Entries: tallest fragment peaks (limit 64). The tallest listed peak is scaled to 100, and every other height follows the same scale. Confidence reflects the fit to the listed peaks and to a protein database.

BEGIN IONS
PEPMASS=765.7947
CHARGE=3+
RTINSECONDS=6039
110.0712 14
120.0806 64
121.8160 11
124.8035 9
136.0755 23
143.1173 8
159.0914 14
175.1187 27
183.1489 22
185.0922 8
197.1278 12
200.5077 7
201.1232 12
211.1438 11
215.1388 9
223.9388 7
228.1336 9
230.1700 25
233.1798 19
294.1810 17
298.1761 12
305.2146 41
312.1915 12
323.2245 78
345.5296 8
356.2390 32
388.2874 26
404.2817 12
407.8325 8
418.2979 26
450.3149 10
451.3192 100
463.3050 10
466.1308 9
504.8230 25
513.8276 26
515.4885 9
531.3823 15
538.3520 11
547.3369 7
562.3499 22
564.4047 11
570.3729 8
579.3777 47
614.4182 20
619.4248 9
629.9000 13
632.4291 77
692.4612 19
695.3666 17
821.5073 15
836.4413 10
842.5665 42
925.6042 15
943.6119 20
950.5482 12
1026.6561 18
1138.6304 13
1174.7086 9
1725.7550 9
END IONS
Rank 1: (+304.21)-LLTPITTLTSEQ(+0.98)IQK(+304.21) (99%)
Modified residues: a TMTpro tag on the N-terminus, deamidation on Q12 and a TMTpro tag on K15; Formula: C91[13C]14H181N19[15N]4O32; Precursor error: +1.2 ppm; Share of listed intensity explained: 44%; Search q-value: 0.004; From protein: Collagen alpha-3(VI) chain (COL6A3, P12111); Residues: 1404-1418
Fragment matches: 294.1810 = LTP-H2O internal | 305.2146 = whole tag | 312.1915 = LTP internal | 418.2979 = b1 | 451.3192 = y1 | 531.3823 = b2 | 562.3499 = y2-NH3 | 579.3777 = y2 | 614.4182 = b3-H2O | 632.4291 = b3 | 692.4612 = y3 | 821.5073 = y4 | 842.5665 = b5 | 925.6042 = b6-H2O | 943.6119 = b6 | 950.5482 = y5 | 1026.6561 = b7-H2O | 1138.6304 = y7

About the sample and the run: The sample was sourced from Homo sapiens. Proteolysis: trypsin. Spectra were recorded on Orbitrap Exploris 480 using HCD fragmentation.